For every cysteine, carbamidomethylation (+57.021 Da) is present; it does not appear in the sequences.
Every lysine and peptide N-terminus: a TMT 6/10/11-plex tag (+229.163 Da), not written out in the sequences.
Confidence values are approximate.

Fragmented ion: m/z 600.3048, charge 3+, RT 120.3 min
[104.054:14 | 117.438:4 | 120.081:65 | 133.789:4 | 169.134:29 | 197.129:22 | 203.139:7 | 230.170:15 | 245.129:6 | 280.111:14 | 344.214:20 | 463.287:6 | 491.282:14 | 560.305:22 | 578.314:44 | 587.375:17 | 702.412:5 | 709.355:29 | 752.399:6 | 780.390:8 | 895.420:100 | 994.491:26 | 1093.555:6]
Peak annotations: 104.054 M immonium, 120.081 F immonium, 169.134 int PV-CO, 197.129 int PV, 203.139 y2, 230.170 cleaved tag, 245.129 int FP, 344.214 b1, 463.287 a2, 491.282 b2, 560.305 b3-H2O, 578.314 b3, 709.355 b4, 752.399 a5, 780.390 b5, 895.420 b6, 994.491 b7, 1093.555 b8
Ranking:
* NFSMADVVCFPVIA [99%]
Formula: C79[13C]4H128N17[15N]O22S2; Calculated monoisotopic mass: 1797.8997 Da; Mass error: -3.9 ppm; Backbone bonds with an ion: 9 of 13; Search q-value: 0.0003; Protein match: Glutathione S-transferase rho (gstr, Q1L907); Protein's organism: Danio rerio; Termini: one end was not made by the enzyme; Order not fixed by the main ion series: C9-V12, I13-A14

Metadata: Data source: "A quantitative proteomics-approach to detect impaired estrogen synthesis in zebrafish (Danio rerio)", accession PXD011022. Material from Danio rerio was analysed. Tissue homogenized in urea/thiourea/CHAPS/TEAB; TCEP reduction, iodoacetamide alkylation, overnight trypsin digestion; TMT-6plex labelling and pooling; nanoLC gradient 5–95% acetonitrile, data-dependent acquisition on Q Exactive. Conditions of this sample: material: liver; time: 21 days exposure. Enzyme used for proteolysis: trypsin. The instrument in this experiment was Q Exactive.